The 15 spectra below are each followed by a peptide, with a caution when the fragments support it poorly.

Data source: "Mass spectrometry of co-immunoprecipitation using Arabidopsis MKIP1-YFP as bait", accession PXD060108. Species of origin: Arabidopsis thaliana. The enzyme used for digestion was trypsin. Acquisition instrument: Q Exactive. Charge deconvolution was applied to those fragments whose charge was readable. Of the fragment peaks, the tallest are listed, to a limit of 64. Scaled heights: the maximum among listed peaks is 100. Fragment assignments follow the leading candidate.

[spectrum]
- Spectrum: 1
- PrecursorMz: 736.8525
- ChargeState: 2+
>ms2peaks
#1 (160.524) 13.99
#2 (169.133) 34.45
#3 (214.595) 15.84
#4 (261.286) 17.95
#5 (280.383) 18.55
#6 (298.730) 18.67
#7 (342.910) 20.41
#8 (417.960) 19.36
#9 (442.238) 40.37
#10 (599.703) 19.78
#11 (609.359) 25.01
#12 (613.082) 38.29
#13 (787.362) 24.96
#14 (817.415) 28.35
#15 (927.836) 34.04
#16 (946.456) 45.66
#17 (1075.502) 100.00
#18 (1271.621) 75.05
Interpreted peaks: 817.42 (y7) | 946.46 (y8 +E) | 1075.50 (y9 +E) | 1271.62 (y11 +PV)
Peptide matches:
1. SNPVEEEATNNIR [fairly high, 90%]
Intensity explained: 42%

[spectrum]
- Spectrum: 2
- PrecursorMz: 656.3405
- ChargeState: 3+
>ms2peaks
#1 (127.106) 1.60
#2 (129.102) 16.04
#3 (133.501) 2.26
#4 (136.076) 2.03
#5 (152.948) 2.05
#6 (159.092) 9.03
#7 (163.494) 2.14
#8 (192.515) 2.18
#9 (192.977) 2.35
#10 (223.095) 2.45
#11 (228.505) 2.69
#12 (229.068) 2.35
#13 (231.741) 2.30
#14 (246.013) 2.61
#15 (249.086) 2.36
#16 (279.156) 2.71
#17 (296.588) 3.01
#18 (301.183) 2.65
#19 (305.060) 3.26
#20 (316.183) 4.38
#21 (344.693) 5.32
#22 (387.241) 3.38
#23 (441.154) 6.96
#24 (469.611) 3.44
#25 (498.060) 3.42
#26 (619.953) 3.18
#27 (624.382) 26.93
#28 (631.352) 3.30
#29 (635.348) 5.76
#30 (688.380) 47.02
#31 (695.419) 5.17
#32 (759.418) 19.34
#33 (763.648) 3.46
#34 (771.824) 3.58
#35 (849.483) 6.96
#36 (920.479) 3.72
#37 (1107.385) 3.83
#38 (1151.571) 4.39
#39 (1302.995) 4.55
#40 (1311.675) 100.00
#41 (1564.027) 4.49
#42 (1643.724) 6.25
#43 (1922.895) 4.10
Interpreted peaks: 631.35 (y5) | 316.18 (y5 2+) | 688.38 (y6 +G) | 344.69 (y6 2+) | 759.42 (y7 +A) | 624.38 (y6-CH4SO) | 695.42 (y7-CH4SO) | 159.09 (W immonium)
Peptide matches:
1. GDKPPPLETSWAGPM(ox)VLR [low, 60%]

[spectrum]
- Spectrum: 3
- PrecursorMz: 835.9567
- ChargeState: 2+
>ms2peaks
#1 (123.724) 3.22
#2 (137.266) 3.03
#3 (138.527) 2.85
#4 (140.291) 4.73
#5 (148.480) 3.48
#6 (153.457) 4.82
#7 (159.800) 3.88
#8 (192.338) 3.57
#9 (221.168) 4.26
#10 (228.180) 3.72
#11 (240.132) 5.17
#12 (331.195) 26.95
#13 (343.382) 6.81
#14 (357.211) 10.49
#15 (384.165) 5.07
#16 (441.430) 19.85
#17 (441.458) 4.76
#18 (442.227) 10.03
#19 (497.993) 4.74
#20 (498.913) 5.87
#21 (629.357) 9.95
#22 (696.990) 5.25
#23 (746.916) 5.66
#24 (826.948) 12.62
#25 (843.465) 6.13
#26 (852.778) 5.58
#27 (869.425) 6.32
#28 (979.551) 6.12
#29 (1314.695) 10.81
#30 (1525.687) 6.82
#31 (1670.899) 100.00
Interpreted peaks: 331.20 (y3 +PSK) | 629.36 (y6 +GIQ) | 1314.70 (y13) | 357.21 (b3 +EKV) | 442.23 (y4-NH3) | 240.13 (b2-H2O) | 826.95 (precursor-H2O 2+) | 1670.90 (precursor)
Peptide matches:
1. EKVNGTTVNVGIQPSK [low, 60%]

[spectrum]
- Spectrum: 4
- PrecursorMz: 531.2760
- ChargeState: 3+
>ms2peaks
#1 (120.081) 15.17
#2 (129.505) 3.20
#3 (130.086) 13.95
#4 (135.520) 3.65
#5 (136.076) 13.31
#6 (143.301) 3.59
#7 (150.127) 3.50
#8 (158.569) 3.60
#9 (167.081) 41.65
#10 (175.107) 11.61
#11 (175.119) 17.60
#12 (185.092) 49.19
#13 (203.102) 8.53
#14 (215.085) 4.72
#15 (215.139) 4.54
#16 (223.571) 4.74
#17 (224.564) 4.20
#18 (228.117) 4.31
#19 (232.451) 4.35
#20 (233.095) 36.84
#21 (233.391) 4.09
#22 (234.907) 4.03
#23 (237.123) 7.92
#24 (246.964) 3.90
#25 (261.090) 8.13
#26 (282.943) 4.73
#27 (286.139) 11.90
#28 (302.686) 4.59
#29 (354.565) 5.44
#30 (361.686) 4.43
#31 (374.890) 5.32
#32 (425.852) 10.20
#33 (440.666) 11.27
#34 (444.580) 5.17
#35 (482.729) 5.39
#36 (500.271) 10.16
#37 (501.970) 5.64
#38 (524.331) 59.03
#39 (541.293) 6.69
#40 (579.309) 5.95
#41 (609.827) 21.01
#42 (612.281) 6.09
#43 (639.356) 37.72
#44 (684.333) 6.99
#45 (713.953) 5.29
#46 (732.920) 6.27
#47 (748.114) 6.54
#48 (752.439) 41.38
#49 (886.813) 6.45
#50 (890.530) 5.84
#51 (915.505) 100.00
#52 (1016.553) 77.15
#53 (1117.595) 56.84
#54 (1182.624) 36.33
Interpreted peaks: 175.12 (y1 +R) | 524.33 (y4 +HVL) | 639.36 (y5 +D) | 752.44 (y6 +L) | 915.51 (y7 +Y) | 1016.55 (y8 +T) | 1117.60 (y9 +T) | 609.83 (y10 2+ +T) | 444.58 (y11 3+ +I) | 261.09 (b2 +EM) | 500.27 (y8-NH3 2+) | 233.10 (a2) | 175.11 (TT-CO internal) | 185.09 (TT-H2O internal) | 203.10 (TT internal) | 215.14 (IT internal) | 136.08 (Y immonium)
Peptide matches:
1. EMITTTYLDHVLR [high, 99%]
Intensity explained: 66%

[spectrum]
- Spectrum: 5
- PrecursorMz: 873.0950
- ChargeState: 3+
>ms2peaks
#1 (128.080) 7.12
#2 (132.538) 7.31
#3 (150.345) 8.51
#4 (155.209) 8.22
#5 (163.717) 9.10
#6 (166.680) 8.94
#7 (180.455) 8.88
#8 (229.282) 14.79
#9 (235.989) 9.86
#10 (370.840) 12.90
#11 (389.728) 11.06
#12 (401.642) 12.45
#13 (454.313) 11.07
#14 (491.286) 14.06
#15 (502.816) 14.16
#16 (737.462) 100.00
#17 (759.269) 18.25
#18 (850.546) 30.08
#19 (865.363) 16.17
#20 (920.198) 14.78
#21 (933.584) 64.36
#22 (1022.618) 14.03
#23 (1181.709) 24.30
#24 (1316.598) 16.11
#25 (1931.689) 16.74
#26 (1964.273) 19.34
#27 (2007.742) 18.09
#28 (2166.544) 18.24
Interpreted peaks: 454.31 (b4) | 737.46 (b7 +PSV) | 850.55 (b8 +I) | 1022.62 (b10 +TA) | 933.58 (b9-H2O) | 502.82 (b10-H2O 2+)
Peptide matches:
1. RVVVPSVITATGDQSNESNESNEGK [low, 60%]

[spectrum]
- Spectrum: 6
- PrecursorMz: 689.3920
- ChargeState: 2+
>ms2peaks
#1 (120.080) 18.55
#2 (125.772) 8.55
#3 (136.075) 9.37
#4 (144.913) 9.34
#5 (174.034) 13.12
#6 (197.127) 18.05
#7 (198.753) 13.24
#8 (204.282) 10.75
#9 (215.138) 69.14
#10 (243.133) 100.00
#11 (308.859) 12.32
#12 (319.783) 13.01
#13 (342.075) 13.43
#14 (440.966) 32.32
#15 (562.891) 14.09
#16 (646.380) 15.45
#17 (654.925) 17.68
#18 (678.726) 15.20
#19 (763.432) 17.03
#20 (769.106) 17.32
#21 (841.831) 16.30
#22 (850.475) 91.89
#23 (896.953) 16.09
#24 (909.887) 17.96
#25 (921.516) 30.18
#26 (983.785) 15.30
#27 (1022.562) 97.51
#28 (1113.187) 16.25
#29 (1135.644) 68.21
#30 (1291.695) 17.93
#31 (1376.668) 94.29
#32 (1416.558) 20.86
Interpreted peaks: 850.48 (y7) | 921.52 (y8 +A) | 1022.56 (y9 +T) | 1135.64 (y10 +L) | 243.13 (b2 +LE) | 215.14 (a2) | 136.08 (Y immonium)
Peptide matches:
1. LELTASNVVYLR [fairly high, 90%]
Intensity explained: 50%

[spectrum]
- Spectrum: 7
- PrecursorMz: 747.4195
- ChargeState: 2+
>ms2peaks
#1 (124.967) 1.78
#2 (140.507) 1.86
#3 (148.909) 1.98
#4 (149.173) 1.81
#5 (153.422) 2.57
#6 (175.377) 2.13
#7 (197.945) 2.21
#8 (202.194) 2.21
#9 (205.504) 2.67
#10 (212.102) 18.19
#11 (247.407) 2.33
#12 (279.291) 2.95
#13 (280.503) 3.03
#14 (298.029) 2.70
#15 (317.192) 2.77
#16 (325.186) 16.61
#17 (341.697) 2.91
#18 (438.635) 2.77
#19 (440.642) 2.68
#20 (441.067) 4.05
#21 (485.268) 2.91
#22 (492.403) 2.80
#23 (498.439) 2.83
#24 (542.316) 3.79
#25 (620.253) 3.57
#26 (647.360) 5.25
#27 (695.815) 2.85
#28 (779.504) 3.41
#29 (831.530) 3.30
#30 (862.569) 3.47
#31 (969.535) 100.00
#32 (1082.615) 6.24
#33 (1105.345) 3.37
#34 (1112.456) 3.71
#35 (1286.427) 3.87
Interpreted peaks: 317.19 (y3 +AAR) | 969.54 (y9) | 485.27 (y9 2+) | 1082.62 (y10 +L) | 647.36 (y12 2+ +PN) | 212.10 (PN internal) | 325.19 (LPN internal)
Peptide matches:
1. SLPNLPLVVEDAAR [fairly high, 90%]
Intensity explained: 66%

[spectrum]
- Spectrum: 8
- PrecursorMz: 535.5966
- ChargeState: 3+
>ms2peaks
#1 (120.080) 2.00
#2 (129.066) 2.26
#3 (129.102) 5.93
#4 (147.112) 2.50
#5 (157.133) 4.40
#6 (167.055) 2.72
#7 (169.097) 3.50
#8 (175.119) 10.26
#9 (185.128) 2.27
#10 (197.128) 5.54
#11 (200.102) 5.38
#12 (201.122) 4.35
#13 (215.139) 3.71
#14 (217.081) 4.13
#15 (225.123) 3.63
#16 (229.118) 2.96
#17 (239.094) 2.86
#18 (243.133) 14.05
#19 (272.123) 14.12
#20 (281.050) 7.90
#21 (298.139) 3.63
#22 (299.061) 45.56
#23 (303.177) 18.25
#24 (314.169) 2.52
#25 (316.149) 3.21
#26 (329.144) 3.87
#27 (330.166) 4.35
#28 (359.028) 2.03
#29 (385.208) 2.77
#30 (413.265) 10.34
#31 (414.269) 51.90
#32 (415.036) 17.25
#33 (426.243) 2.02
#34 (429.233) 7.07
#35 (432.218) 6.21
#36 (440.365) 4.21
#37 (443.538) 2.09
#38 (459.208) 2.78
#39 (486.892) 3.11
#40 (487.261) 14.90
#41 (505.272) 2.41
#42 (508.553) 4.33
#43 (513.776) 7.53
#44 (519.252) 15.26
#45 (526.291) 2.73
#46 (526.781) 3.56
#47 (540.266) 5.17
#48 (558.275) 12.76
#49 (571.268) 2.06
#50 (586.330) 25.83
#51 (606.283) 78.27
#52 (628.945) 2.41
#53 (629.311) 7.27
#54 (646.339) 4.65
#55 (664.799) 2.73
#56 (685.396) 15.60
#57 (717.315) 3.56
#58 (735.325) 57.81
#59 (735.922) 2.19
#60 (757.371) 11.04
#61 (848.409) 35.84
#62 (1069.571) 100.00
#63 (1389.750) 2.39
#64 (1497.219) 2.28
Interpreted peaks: 175.12 (y1 +R) | 303.18 (y2 +Q) | 432.22 (y3 +E) | 519.25 (y4 +S) | 606.28 (y5 +S) | 735.33 (y6 +E) | 848.41 (y7 +L) | 316.15 (b3 +VSE) | 429.23 (b4 +L) | 558.28 (b5 +E) | 629.31 (b6 +A) | 757.37 (b7 +Q) | 717.32 (y6-H2O) | 169.10 (b2-H2O) | 298.14 (b3-H2O) | 540.27 (b5-H2O) | 314.17 (LEA internal) | 329.14 (EAQ internal) | 330.17 (SEL internal) | 459.21 (SELE internal)
Peptide matches:
1. VSELEAQLESSEQR [high, 99%]
Intensity explained: 41%

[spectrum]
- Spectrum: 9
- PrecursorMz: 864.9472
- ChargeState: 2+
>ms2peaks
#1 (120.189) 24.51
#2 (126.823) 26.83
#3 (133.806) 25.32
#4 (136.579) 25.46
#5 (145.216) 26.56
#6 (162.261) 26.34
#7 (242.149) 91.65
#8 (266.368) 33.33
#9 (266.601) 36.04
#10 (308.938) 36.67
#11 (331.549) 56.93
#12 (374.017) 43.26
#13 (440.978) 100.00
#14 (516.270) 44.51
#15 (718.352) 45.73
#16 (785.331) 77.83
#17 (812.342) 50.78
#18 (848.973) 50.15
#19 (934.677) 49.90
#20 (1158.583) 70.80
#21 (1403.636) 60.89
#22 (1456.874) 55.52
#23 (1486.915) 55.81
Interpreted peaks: 718.35 (y6) | 1158.58 (y10) | 242.15 (b2 +LQ)
Peptide matches:
1. LQSLEAQLQQNNSQK [low, 60%]

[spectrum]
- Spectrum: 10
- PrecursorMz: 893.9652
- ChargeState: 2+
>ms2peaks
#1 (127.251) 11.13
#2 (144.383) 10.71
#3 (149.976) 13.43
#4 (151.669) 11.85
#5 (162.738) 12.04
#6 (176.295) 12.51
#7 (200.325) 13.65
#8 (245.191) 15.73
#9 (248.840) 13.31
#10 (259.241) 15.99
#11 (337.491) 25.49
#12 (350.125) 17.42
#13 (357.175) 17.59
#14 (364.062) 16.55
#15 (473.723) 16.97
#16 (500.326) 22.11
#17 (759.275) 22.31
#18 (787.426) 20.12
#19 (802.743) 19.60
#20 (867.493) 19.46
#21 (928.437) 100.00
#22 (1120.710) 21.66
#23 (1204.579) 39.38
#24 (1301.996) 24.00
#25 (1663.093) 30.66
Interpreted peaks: 928.44 (y8) | 1204.58 (y10 +YI) | 357.18 (b3 +LDQ)
Peptide matches:
1. LDQLIYIPLPDEDSR [low, 60%]

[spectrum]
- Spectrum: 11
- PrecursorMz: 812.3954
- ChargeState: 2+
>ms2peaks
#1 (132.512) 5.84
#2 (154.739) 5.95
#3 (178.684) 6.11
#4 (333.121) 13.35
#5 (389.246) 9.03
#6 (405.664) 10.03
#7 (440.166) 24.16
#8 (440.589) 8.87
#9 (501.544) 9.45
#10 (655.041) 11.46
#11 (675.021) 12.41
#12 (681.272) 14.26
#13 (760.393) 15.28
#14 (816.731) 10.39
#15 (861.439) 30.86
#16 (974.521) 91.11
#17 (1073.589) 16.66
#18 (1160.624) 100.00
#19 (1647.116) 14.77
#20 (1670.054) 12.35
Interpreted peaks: 760.39 (y7) | 861.44 (y8 +T) | 974.52 (y9 +L) | 1073.59 (y10 +V) | 1160.62 (y11 +S) | 333.12 (b3 +M(ox)GQ)
Peptide matches:
1. M(ox)GQMSVLTGTQGEIR [fairly high, 85%]
Intensity explained: 63%

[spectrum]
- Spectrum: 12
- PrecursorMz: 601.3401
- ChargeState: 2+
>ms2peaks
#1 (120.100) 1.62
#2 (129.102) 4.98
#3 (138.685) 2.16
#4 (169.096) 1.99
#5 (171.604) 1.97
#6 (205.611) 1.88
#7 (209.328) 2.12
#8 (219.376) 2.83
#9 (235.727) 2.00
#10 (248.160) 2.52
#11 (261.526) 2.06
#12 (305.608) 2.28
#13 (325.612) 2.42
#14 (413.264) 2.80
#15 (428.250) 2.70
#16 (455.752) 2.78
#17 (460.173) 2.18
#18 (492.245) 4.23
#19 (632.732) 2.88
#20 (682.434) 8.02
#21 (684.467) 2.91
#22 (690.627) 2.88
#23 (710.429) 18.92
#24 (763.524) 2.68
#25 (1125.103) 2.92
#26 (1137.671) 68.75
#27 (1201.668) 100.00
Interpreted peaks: 248.16 (y2 +TK) | 492.25 (y4 +PM(ox)) | 710.43 (b6) | 129.10 (y1-H2O) | 428.25 (y4-CH4SO) | 682.43 (a6) | 1201.67 (precursor)
Peptide matches:
1. RNIVQVPM(ox)TK [low, 60%]

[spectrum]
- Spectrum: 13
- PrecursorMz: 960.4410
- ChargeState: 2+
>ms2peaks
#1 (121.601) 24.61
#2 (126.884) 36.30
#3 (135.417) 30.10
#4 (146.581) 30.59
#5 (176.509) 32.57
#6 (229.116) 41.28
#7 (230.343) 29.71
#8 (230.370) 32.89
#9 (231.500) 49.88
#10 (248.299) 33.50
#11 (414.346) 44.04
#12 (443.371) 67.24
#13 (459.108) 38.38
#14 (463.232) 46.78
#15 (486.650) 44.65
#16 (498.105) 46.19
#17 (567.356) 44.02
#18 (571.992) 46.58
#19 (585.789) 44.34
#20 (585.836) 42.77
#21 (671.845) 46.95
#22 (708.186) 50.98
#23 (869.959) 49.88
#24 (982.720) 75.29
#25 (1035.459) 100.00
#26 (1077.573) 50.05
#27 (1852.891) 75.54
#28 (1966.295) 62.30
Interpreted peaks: 1035.46 (y9) | 229.12 (b2 +ID)
Peptide matches:
1. IDEEGDLLPEFADAEEK [low, 60%]

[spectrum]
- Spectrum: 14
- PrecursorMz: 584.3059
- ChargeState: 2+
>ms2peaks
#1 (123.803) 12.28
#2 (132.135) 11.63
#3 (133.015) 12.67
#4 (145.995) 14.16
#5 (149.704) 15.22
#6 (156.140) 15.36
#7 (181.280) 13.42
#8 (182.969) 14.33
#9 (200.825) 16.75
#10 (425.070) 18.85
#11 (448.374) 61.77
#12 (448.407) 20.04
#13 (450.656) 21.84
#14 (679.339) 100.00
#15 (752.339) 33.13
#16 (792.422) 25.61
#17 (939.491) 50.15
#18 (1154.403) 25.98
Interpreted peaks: 679.34 (y5) | 792.42 (y6 +L) | 939.49 (y7 +F)
Peptide matches:
1. IDFLEEVFR [fairly high, 90%]
Intensity explained: 36%

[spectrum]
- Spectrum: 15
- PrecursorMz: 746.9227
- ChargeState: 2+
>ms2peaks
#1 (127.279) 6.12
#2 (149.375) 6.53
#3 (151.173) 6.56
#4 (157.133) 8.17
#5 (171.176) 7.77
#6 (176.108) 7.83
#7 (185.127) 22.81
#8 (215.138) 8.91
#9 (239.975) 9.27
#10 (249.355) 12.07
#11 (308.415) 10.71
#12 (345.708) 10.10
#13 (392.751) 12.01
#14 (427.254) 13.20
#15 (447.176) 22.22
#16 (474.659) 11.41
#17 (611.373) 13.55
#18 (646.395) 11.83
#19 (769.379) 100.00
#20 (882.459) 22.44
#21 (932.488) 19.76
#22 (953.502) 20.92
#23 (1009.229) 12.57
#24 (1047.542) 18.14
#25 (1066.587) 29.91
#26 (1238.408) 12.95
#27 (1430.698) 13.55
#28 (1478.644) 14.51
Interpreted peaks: 769.38 (y7) | 882.46 (y8 +L) | 953.50 (y9 +A) | 1066.59 (y10 +L) | 185.13 (b2 +AL) | 427.25 (b4 +EL) | 611.37 (b6 +LA) | 157.13 (a2)
Peptide matches:
1. ALELLALPEDGVPR [fairly high, 90%]
Intensity explained: 50%